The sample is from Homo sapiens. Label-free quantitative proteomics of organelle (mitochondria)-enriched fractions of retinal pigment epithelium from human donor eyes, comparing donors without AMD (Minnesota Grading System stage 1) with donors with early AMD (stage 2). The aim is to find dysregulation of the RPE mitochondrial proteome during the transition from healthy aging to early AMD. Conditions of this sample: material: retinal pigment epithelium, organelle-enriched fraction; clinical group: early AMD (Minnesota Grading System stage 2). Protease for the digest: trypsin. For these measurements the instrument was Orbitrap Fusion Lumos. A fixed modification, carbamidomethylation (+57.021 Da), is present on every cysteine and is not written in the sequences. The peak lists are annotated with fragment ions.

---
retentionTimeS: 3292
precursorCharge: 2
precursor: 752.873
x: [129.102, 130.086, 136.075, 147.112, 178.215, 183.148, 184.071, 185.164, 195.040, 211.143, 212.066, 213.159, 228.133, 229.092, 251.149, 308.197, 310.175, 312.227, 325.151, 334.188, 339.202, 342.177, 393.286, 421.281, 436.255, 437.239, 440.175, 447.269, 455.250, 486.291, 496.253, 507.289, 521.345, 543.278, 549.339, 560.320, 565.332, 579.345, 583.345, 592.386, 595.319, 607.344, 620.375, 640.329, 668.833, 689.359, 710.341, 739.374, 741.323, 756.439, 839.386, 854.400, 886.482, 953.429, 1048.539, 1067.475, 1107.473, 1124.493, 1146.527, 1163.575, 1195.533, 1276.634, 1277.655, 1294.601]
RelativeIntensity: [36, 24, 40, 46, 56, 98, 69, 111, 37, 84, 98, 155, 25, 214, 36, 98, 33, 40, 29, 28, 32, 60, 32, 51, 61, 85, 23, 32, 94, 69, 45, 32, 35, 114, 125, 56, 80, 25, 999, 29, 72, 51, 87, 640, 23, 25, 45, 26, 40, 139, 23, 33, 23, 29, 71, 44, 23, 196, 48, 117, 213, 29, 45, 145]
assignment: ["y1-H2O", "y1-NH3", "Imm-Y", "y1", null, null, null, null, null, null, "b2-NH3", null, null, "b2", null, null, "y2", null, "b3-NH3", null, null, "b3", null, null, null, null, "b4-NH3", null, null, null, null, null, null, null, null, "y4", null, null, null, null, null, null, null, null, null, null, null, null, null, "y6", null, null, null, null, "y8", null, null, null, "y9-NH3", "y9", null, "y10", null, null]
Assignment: NNIDYEPVHLYK, probability 99%
Elemental formula: C69H101N17O21
Theoretical neutral mass: 1503.7358 Da
Intensity explained: 19%
Backbone bonds with an ion: 7 of 11
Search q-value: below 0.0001
From protein: 5'-nucleotidase domain-containing protein 3 (NT5DC3, Q86UY8)
Position in protein: 237-248
Species: Homo sapiens
Neutral mass: 1503.731 Da
Order taken from the database: Y5-E6, P7-V8, H9-L10